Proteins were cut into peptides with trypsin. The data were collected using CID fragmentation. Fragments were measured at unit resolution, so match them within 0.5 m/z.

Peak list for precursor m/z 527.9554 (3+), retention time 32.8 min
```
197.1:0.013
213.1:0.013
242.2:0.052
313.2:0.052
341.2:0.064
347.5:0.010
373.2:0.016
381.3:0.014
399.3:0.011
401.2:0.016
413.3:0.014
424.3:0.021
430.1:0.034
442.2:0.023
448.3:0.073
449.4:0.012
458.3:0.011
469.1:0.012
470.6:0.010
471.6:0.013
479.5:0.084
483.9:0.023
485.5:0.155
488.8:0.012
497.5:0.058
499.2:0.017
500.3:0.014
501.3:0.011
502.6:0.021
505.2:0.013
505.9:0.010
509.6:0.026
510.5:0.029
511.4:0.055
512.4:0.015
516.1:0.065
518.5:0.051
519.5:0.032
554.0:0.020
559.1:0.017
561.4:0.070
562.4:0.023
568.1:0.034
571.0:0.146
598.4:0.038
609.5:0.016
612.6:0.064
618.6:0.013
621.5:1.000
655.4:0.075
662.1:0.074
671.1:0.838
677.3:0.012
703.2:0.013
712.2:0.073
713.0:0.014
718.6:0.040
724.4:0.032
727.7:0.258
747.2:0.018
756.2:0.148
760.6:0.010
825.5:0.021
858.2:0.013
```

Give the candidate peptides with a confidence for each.
AGLVTSSNKYLTAEK (confidence 0.99)

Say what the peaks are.
242.2 b3+
341.2 b4+
424.3 b5-H2O+
442.2 b5+
448.3 y4+
449.4 y4+ 13C
483.9 y8++
485.5 y13+++
561.4 y5+
562.4 y5+ 13C
568.1 b11++
571.0 y10++
621.5 y11++
671.1 y12++
724.4 y6+
727.7 y13++
756.2 y14++

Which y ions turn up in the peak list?
y4, y5, y6, y8, y10, y11, y12, y13 and y14.

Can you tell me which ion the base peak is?
That peak, m/z 621.5, is y11++: the last 11 residues (TSSNKYLTAEK), charge 2+.